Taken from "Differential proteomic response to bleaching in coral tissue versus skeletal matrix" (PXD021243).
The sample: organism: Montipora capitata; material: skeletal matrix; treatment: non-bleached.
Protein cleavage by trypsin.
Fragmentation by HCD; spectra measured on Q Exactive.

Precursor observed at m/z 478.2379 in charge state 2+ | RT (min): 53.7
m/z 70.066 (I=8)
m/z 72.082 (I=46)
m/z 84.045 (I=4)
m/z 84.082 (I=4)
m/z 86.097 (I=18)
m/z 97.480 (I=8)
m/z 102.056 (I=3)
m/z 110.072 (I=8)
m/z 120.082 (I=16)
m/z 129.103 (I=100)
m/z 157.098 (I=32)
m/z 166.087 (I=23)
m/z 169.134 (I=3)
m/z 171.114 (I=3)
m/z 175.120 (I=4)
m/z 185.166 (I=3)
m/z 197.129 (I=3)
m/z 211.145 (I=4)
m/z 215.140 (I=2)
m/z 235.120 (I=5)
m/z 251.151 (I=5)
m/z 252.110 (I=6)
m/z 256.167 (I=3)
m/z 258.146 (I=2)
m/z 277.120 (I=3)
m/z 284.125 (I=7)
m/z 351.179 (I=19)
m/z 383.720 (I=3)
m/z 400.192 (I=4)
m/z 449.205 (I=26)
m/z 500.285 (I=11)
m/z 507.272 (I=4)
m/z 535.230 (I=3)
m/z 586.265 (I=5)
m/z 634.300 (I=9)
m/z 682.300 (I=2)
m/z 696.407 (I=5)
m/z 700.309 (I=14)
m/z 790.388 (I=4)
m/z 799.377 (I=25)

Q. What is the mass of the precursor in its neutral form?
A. 954.461 Da, found by subtracting 1.00728 from the m/z and multiplying the difference by 2.

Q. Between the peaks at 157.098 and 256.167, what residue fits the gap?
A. Gap of 99.069 observed, consistent with residue mass 99.068 for valine (V).

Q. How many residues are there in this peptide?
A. 9 residues in total.

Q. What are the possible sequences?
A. GVVNHPGEF (confident, 99%)

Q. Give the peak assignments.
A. 166.087 -> y1; 449.205 -> y4; 586.265 -> y5; 700.309 -> y6; 799.377 -> y7; 400.192 -> y7++; 157.098 -> b2; 256.167 -> b3; 507.272 -> b5; 790.388 -> b8; 277.120 -> y2-H2O; 682.300 -> y6-H2O; 129.103 -> a2; 235.120 -> int HP; 252.110 -> int NH; 284.125 -> int PGE; 351.179 -> int VNH; 70.066 -> immonium P; 72.082 -> immonium V; 84.045 -> immonium E-H2O; 102.056 -> immonium E; 110.072 -> immonium H; 120.082 -> immonium F

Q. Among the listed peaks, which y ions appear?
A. y1, y4, y5, y6 and y7.

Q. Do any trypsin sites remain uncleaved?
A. None.

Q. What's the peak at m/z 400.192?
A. The peak at m/z 400.192 is assigned to y7++, which represents the last 7 residues (VNHPGEF), charge 2+.

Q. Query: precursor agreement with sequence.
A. +5.6 ppm, based on a calculated m/z of 478.2352.